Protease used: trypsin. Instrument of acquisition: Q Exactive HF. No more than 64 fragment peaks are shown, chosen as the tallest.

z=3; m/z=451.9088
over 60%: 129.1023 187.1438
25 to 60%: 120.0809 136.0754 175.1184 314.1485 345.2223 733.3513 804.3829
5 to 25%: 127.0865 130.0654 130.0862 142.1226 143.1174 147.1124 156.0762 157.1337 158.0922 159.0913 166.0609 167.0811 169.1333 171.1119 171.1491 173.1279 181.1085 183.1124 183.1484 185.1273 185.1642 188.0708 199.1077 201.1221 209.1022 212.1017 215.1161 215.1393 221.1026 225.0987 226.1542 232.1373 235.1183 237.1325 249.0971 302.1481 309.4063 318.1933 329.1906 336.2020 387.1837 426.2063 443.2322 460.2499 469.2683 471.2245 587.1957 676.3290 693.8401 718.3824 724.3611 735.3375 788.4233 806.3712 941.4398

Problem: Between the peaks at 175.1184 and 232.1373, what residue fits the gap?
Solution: A residue mass of 57.0215, that of glycine (G), matches the observed gap of 57.0189.

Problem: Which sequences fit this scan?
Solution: TLVVHAGTDDLGR
Match probability: 99%
Lower-ranked matches: none found

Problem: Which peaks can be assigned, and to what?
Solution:
187.1438: a2
804.3829: y8
175.1184: y1
345.2223: y3
733.3513: y7
460.2499: y4
215.1393: b2
336.2020: int. VVH
471.2245: y9++
158.0922: y1-NH3
941.4398: y9
676.3290: y6
215.1161: y2-NH3
232.1373: y2

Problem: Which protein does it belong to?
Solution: Superoxide dismutase [Cu-Zn] (sodC, P85978, Aspergillus niger), residues 117 to 129; the same sequence is also encoded elsewhere (other genes: 3).